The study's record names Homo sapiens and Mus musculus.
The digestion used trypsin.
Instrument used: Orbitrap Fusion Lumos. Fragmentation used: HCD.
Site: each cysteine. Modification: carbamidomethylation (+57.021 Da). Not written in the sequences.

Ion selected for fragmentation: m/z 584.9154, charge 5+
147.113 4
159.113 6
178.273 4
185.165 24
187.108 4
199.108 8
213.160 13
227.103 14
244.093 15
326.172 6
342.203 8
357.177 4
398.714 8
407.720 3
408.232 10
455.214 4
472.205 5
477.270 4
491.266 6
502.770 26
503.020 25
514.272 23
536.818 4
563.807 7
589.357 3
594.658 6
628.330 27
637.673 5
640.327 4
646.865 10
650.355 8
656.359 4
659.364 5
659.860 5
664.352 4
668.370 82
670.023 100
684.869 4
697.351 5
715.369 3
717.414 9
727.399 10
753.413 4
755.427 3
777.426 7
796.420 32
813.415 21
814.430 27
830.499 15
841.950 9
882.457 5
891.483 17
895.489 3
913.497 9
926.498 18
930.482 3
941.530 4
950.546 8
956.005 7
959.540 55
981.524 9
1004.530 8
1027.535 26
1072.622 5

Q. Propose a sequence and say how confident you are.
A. IKGDVDVSVPEVEGKLEVPDMNIRGPK
Match probability: 99%

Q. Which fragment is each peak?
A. 147.113 = y1+, 159.113 = internal VS-CO, 187.108 = internal VS, 199.108 = b4-NH3++, 227.103 = internal PE, 326.172 = internal VPE, 342.203 = internal LEV, 398.714 = b8-H2O++, 407.720 = b8++, 408.232 = y7++, 455.214 = internal PEVE, 514.272 = y9++, 563.807 = y10++, 594.658 = y16+++, 628.330 = b6+, 637.673 = y17+++, 640.327 = internal PEVEGK, 670.023 = y18+++, 684.869 = y12++, 727.399 = b7+, 777.426 = y14++, 796.420 = b8-H2O+, 814.430 = b8+, 841.950 = y15++, 891.483 = y16++, 895.489 = b9-H2O+, 913.497 = b9+, 930.482 = y8+, 956.005 = y17++, 1004.530 = y18++, 1027.535 = y9+